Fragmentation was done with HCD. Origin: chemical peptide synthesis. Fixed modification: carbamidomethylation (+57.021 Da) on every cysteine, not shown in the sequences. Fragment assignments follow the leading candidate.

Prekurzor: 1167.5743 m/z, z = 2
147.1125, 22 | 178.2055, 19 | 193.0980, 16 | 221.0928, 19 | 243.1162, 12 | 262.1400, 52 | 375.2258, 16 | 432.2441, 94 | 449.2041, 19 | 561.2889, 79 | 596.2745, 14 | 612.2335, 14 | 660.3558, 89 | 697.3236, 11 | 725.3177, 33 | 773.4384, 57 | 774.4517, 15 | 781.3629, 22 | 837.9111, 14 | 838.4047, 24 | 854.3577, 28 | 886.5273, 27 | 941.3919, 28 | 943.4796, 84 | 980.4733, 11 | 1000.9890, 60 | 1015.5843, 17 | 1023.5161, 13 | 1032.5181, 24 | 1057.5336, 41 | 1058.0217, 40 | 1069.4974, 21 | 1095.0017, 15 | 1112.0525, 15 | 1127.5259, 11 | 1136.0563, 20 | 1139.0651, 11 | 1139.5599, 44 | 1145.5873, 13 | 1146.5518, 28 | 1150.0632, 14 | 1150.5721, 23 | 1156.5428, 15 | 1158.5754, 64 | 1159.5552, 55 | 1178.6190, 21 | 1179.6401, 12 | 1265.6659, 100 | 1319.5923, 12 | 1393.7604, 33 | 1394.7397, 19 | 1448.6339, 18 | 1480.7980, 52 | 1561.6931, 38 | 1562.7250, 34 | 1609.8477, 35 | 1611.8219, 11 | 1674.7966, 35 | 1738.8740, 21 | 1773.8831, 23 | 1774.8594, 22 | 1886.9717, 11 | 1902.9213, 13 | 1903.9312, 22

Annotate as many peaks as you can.
1265.67  y11
432.24  y4
660.36  y6
943.48  y16^2
561.29  y5
1158.58  prec-H2O^2
1000.99  y17^2
773.44  y7
262.14  y2
1480.80  y13
1057.53  y18^2
1561.69  b13
1609.85  y14
1674.80  b14
1393.76  y12
725.32  b6
941.39  b8
854.36  b7
886.53  y8
1773.88  b15
1903.93  b16+i
781.36  b13^2
147.11  y1
1178.62  y10
1069.50  b9
1738.87  y15
449.20  b4
221.09  b2
1448.63  b12
1015.58  y9
375.23  y3
193.10  a2
837.91  b14^2
596.27  b5
1902.92  b16
1319.59  b11
980.47  b17^2
697.32  a6
1139.07  y19^2

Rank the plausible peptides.
1. GYIDFEESKSYEIIVEGIDK [very strong]

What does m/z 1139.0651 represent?
Ion y19^2 is the peak at m/z 1139.0651: the last 19 residues (YIDFEESKSYEIIVEGIDK), charge 2+.

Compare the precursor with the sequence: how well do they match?
Expected m/z 1167.5730; deviation +1.1 ppm.

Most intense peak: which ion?
At m/z 1265.6659: y11, corresponding to the last 11 residues (SYEIIVEGIDK), charge 1+.